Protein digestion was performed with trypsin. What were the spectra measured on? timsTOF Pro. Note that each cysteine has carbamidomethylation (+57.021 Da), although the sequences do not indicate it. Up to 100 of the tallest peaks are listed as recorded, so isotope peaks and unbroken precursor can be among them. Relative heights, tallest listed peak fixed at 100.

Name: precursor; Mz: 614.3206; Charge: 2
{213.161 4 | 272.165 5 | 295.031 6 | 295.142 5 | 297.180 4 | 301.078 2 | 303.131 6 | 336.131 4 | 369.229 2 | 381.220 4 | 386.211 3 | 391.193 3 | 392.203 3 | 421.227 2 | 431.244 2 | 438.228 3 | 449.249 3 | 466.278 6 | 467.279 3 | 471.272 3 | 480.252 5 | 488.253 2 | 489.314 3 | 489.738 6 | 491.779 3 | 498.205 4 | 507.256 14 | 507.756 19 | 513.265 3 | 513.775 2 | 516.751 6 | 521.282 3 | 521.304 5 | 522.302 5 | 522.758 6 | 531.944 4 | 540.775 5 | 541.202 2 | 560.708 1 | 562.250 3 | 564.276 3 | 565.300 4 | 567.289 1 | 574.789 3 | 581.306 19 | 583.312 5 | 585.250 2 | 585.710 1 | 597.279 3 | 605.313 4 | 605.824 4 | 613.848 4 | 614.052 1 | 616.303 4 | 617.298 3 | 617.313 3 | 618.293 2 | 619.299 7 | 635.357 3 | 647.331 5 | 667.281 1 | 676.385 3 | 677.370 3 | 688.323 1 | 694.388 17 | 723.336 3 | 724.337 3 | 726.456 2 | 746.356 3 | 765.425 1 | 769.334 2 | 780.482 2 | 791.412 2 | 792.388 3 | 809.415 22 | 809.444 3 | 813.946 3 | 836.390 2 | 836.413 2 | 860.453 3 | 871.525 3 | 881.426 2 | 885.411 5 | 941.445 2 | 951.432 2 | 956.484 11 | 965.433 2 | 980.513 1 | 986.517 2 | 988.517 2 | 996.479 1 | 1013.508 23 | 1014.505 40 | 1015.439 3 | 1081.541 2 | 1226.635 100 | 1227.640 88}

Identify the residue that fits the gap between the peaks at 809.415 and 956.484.
The interval measures 147.069 and matches phenylalanine (F), residue mass 147.068.

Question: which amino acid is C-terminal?
K = lysine.

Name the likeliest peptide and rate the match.
TLGFDIDYRK
Estimated confidence: near certain

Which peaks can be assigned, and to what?
y3 (466.278); y4 (581.306); y5 (694.388); y6 (809.415); y7 (956.484); y8 (1013.508); y8^2 (507.256); b9 (1081.541); y3-NH3 (449.249); y4-NH3 (564.276); y5-H2O (676.385); y5-NH3 (677.370); y6-H2O (791.412); y6-NH3 (792.388); y8-NH3 (996.479); p-H2O^2 (605.313); p (1227.640); y3 isotope (467.279)